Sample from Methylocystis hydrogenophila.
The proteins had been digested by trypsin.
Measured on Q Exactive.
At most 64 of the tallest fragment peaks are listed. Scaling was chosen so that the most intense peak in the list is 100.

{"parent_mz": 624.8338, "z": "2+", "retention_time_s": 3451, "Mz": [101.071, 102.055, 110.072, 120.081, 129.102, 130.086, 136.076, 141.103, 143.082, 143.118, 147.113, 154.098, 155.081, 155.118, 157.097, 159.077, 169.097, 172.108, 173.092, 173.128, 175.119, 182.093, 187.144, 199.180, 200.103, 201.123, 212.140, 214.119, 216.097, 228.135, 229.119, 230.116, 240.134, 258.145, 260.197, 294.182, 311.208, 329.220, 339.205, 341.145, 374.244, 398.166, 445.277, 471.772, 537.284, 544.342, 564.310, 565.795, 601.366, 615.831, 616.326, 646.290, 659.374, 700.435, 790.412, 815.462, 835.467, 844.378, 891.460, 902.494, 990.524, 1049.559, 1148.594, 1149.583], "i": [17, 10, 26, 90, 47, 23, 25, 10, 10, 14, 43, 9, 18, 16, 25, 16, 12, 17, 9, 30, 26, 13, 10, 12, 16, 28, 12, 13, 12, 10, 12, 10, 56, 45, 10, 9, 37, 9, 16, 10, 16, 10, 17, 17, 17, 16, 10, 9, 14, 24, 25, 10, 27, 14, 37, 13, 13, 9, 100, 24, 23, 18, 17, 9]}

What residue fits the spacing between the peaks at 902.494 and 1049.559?
They sit 147.065 apart, and that matches phenylalanine (F) (residue mass 147.068).

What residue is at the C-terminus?
Lysine, symbol K.

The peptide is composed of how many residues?
The peptide has 11 residues.

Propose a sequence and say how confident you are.
QAFSDVNVQLK, 0.98

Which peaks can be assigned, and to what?
120.081 -> F immonium, 129.102 -> y1-H2O, 147.113 -> y1, 616.326 -> prec-H2O^2 iso1, 902.494 -> y8, 615.831 -> prec-H2O^2, 130.086 -> y1-NH3, 1049.559 -> y9, 172.108 -> a2, 101.071 -> a1, 200.103 -> b2, 601.366 -> y5, 700.435 -> y6, 182.093 -> b2-H2O, 815.462 -> y7, 260.197 -> y2, 844.378 -> b8-NH3
Another precursor seems to contribute: VGTVTMDVAGAVK, 2+, precursor 624.34. Ions: 157.097 -> b2, 258.145 -> b3, 445.277 -> y5, 544.342 -> y6, 659.374 -> y7, 790.412 -> y8, 891.460 -> y9, 990.524 -> y10, 1148.594 -> y12